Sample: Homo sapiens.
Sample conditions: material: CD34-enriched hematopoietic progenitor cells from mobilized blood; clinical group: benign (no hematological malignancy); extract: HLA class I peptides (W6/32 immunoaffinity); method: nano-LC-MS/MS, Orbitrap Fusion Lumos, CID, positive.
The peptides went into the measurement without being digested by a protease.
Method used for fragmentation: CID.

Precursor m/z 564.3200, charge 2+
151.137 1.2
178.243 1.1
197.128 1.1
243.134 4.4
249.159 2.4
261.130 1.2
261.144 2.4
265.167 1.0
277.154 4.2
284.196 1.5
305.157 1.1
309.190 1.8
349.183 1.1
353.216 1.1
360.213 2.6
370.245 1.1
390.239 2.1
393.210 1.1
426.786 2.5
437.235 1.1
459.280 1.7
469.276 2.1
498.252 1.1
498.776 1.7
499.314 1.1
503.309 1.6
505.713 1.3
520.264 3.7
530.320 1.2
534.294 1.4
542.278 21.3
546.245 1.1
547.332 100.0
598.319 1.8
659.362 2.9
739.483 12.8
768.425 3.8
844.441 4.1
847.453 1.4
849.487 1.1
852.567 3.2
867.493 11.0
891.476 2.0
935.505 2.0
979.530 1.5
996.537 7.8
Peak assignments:
y2 261.144
y3 360.213
y5 530.320
y6 659.362
y8 844.441
b3 284.196
b5 469.276
b6 598.319
b8 768.425
b9 867.493
b10 996.537
y2-H2O 243.134
b9-H2O 849.487
Peptide matches:
- GLLGQEGLVEI, probability 0.99
Molecular formula: C50H86N12O17 | Error: +1.8 ppm | Explained intensity: 20% | From protein: Protein mono-ADP-ribosyltransferase PARP10 (PARP10, Q53GL7) | Residues: 393-403 | Protein's organism: Homo sapiens | Precursor neutral mass: 1126.625 Da | Order taken from the database: G1-L3, G4-Q5, G7-L8